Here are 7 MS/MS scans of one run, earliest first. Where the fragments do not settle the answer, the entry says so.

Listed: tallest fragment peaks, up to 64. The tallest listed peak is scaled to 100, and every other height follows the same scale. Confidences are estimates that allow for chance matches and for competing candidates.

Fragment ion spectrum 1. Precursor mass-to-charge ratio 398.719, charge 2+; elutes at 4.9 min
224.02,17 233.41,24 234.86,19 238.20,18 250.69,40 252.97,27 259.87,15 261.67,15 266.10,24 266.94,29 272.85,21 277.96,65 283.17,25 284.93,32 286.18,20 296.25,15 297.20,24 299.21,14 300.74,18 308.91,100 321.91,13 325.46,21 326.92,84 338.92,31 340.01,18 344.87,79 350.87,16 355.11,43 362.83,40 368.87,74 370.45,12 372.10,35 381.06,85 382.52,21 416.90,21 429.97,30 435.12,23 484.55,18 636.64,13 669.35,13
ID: no peptide assigned

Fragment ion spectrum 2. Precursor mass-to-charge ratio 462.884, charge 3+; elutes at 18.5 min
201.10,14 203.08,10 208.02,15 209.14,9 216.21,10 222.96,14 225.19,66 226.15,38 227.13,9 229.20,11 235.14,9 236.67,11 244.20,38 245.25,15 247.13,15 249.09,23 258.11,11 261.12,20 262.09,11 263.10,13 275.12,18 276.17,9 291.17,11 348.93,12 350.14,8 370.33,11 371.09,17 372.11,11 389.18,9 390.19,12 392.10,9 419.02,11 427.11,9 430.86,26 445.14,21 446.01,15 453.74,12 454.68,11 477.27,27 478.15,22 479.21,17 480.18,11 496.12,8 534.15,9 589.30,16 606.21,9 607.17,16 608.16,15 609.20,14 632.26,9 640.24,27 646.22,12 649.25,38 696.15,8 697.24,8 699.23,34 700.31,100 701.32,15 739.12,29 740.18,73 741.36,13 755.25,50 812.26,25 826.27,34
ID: not identified

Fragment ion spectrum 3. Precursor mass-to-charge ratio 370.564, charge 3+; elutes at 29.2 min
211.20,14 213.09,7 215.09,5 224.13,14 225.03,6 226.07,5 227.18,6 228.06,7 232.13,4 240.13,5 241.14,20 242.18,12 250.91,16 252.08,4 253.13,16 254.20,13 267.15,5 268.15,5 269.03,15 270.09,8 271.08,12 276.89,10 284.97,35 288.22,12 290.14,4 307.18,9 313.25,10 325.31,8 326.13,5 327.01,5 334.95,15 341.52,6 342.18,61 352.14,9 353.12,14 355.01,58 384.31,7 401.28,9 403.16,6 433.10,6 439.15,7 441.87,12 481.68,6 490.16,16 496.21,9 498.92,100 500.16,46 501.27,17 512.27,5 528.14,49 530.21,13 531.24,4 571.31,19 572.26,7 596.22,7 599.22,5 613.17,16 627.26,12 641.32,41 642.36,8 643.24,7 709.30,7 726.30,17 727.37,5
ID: INRPVELIR 90%
Matched intensity: 30%
Bonds covered: 7 of 8
Annotated peaks: {"498.92": "y8^2+", "355.01": "b6^2+", "241.14": "b4^2+", "726.30": "y6", "530.21": "y4", "271.08": "y2-NH3", "288.22": "y2", "441.87": "y7^2+", "401.28": "y3", "709.30": "b6", "228.06": "b2", "727.37": "y6 isotope", "531.24": "y4 isotope"}

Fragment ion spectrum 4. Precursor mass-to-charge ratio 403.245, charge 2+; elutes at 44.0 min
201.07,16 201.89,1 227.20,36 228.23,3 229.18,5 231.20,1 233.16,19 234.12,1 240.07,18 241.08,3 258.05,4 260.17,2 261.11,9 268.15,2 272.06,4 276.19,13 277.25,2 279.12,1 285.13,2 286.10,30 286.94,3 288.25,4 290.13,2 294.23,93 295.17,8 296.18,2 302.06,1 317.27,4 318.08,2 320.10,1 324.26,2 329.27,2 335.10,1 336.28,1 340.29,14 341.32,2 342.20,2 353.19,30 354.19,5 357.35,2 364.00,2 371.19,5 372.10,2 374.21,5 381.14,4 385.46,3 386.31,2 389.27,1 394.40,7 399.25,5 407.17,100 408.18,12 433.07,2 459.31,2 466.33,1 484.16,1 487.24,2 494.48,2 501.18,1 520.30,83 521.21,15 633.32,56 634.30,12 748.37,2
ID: GDLILFK 85%
Matched intensity: 66%
Bonds covered: 4 of 6
Annotated peaks: {"407.17": "y3", "294.23": "y2", "520.30": "y4", "633.32": "y5", "286.10": "b3", "521.21": "y4 isotope", "276.19": "y2-H2O", "408.18": "y3 isotope", "634.30": "y5 isotope", "261.11": "y4^2+", "399.25": "b4", "371.19": "a4", "317.27": "y5^2+", "258.05": "a3", "381.14": "b4-H2O", "268.15": "b3-H2O"}

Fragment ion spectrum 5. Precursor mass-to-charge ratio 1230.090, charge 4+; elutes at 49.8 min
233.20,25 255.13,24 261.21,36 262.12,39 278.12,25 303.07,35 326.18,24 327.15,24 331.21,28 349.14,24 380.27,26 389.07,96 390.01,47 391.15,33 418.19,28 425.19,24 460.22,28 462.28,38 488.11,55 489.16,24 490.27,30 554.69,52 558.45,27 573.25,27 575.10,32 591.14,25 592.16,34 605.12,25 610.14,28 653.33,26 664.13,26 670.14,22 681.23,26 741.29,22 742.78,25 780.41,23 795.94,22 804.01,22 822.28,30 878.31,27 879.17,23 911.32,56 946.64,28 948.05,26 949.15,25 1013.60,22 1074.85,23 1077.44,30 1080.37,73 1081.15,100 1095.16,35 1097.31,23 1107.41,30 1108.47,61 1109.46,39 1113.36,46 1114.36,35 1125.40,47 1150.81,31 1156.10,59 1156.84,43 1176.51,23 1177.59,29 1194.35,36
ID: unidentified

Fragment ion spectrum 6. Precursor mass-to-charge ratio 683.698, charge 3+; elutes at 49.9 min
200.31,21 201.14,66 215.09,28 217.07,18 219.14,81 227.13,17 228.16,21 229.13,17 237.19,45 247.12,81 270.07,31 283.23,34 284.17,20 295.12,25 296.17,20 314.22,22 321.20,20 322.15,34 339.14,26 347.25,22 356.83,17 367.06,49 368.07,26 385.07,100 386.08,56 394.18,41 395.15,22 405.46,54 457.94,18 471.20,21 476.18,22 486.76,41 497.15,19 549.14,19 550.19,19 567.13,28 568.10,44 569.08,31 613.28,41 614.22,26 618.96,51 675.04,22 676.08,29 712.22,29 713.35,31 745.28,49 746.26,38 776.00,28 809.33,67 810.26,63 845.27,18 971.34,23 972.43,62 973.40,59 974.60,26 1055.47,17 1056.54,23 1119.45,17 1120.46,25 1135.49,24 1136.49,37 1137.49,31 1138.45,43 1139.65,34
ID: none found

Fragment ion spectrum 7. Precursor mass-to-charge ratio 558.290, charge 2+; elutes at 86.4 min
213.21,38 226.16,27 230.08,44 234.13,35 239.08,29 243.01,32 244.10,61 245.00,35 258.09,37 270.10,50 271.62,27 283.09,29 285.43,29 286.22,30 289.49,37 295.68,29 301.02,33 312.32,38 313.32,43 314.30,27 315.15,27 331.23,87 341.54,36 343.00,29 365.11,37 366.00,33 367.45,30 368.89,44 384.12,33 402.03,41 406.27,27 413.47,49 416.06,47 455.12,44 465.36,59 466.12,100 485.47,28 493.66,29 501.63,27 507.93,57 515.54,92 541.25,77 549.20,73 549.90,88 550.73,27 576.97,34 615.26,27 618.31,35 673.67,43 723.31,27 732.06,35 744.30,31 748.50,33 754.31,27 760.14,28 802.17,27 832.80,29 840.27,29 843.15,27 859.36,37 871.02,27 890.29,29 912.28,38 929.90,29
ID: ELEADGVINR 70%
Annotated peaks: {"673.67": "y6", "289.49": "y2", "501.63": "y4"}

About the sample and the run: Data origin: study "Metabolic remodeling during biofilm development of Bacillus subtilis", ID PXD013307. The sample material stems from Bacillus subtilis subsp. subtilis NCIB 3610 = ATCC 6051 = DSM 10. Sample details: strain: NCIB 3610; material: pellicle biofilm cells; time: 32 h. The protease used was trypsin. Ions fragmented via HCD. Fragment masses are of low resolution, good to about 0.5 m/z.